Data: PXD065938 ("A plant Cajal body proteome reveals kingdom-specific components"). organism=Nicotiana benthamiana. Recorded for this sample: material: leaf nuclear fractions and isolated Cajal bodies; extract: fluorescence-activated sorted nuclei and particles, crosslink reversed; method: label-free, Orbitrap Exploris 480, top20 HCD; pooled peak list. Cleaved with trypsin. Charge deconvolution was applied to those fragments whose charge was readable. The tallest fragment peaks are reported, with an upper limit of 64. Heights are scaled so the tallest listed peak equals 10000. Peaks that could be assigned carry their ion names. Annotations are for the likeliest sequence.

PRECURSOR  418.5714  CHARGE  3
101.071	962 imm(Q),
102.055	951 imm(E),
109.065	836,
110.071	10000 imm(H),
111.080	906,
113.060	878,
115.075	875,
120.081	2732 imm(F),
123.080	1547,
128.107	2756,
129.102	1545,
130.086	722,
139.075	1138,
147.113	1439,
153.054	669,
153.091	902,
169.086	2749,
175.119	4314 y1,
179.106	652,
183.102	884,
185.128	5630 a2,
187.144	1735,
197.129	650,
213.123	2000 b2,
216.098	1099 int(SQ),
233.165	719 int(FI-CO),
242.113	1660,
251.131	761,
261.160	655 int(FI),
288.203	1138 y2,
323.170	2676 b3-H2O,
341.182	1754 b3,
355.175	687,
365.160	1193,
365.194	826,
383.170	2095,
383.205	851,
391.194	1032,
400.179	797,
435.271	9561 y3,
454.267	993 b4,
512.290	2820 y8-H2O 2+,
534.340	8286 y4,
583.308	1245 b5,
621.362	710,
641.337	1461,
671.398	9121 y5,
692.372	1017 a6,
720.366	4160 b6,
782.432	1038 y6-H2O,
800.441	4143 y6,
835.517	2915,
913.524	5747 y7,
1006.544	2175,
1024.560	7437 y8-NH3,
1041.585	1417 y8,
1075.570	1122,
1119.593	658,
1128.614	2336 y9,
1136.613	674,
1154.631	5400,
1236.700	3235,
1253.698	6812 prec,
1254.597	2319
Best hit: (+26.02)-VSQLEHVFIR [90%]
Modifications: an acetaldehyde adduct on the N-terminus; Calculated mass: 1252.6928 Da; Explained intensity: 66%; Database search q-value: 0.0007; Precursor neutral mass: 1252.692 Da; Order not fixed by the main ion series: none